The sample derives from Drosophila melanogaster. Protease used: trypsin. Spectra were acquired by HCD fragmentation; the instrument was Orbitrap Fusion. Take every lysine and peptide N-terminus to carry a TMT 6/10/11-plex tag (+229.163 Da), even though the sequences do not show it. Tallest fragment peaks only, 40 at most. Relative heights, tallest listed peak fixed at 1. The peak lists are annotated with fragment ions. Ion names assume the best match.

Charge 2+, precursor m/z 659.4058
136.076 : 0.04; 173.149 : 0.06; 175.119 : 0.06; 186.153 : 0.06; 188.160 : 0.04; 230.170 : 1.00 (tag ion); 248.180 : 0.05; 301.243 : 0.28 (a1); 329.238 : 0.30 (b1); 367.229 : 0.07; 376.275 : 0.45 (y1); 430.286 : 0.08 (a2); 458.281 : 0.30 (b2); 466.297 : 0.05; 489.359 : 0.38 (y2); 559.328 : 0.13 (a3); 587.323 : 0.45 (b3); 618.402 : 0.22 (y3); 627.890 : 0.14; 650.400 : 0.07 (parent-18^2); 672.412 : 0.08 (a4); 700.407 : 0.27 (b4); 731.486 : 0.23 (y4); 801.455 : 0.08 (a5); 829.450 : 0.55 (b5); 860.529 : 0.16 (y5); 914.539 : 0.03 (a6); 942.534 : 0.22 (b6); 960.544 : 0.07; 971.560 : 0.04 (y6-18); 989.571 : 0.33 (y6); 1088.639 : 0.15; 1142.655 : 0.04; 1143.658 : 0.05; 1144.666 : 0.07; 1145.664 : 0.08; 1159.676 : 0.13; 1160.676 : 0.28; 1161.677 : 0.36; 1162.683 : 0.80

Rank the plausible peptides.
VEELELK - 0.99

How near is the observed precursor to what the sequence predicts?
Error +1.0 ppm vs. calculated m/z 659.4051.

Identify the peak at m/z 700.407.
m/z 700.407 is due to b4, that is, the first 4 residues (VEEL), charge 1+.